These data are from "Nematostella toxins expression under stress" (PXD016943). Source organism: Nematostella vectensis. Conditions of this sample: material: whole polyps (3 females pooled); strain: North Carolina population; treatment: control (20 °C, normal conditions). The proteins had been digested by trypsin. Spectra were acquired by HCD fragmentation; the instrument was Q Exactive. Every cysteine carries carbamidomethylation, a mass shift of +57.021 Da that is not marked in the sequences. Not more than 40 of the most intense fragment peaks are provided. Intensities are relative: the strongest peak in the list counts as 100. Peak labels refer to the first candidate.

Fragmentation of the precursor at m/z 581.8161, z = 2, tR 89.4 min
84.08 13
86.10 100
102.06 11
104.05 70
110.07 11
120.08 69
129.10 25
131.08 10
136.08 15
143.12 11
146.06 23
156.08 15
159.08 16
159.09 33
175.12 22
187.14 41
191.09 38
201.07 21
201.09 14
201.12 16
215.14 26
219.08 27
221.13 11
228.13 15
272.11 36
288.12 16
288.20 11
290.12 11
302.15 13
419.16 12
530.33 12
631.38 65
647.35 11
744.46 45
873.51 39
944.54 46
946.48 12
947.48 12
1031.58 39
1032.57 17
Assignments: [(175.12, "y(1)"), (288.20, "y(2)"), (530.33, "y(4)"), (631.38, "y(5)"), (744.46, "y(6)"), (873.51, "y(7)"), (944.54, "y(8)"), (1031.58, "y(9)"), (219.08, "b(2)"), (290.12, "b(3)"), (419.16, "b(4)"), (201.07, "b(2)-H2O"), (272.11, "b(3)-H2O"), (191.09, "a(2)"), (131.08, "internal-SA-CO"), (159.08, "internal-SA"), (187.14, "internal-IT-CO"), (201.09, "internal-AE"), (215.14, "internal-IT"), (288.12, "internal-SAE"), (86.10, "imm L/I"), (102.06, "imm E"), (104.05, "imm M")]
Possible sequences:
  MSAEITEIIR: confident, 99%
Mods: none; Calculated monoisotopic mass: 1161.6064 Da; Precursor mass error: +9.7 ppm; Matched intensity: 69%; From protein: Vinculin (NEMVEDRAFT_v1g245872, A7SKI3); Position in protein: 234-243; Neutral mass: 1161.618 Da